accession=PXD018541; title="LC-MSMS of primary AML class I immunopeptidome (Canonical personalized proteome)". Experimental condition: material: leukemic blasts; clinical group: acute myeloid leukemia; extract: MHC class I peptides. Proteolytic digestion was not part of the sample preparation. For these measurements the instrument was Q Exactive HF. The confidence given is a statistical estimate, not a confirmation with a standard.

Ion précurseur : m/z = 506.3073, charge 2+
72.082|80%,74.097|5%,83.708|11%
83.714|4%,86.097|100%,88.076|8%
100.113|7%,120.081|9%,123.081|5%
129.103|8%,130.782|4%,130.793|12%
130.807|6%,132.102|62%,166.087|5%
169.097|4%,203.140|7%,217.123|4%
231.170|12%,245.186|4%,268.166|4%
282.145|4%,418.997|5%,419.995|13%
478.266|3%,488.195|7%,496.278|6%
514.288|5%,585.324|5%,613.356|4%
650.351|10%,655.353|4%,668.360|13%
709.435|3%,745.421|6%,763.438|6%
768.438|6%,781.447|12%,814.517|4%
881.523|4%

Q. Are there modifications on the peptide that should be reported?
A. No modification to report.

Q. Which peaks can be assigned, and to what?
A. y1 +L = 132.102 | y2 +V = 231.170 | b2 +AP = 169.097 | b3 +V = 268.166 | b7 = 668.360 | b8 +L = 781.447 | b7-18 = 650.351 | b8-18 = 763.438 | internal-PVPTT = 496.278 | internal-PTTTL = 514.288 | internal-PTTTLV = 613.356 | imm(V) = 72.082 | imm(L/I) = 86.097

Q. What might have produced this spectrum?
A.
* APVPTTTLVL | 99%

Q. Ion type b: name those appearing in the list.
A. b2, b3, b7 and b8.

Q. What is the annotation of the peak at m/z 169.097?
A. The ion at m/z 169.097 is b2, corresponding to the first 2 residues (AP), charge 1+.

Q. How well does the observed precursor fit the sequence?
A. Error in ppm: -1.1 (calculated m/z 506.3079).